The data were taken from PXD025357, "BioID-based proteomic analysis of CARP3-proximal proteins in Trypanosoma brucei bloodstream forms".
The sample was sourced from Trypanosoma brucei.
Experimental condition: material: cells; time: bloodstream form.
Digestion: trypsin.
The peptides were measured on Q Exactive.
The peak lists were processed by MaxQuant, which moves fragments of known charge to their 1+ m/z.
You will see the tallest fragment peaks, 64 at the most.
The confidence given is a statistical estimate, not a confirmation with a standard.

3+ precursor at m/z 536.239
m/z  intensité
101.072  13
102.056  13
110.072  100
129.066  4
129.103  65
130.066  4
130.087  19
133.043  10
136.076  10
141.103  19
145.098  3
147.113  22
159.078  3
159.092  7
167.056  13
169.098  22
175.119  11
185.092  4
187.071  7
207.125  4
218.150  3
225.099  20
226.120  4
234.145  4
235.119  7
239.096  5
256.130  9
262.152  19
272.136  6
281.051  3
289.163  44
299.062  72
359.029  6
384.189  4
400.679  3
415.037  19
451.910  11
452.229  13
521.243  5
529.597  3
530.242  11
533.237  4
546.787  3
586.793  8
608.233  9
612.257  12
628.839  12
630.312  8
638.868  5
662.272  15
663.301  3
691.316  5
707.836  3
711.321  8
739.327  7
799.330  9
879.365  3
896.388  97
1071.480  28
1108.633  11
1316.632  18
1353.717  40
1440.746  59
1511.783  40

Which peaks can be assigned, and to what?
immonium Q = 101.072, immonium E = 102.056, immonium H = 110.072, immonium C(cam) = 133.043, y1 = 175.119, b2 = 225.099, y2-NH3 = 272.136, y2 = 289.163, b4 = 452.229, precursor-H2O³⁺ = 530.242, y4 = 533.237, int PHEED = 608.233, b5 = 612.257, y5 = 662.272, b6 = 711.321, y6 = 799.330, y7-NH3 = 879.365, y7 = 896.388

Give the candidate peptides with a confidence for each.
HSVQC(+57.02)VPHEEDNR
Posterior probability: 99%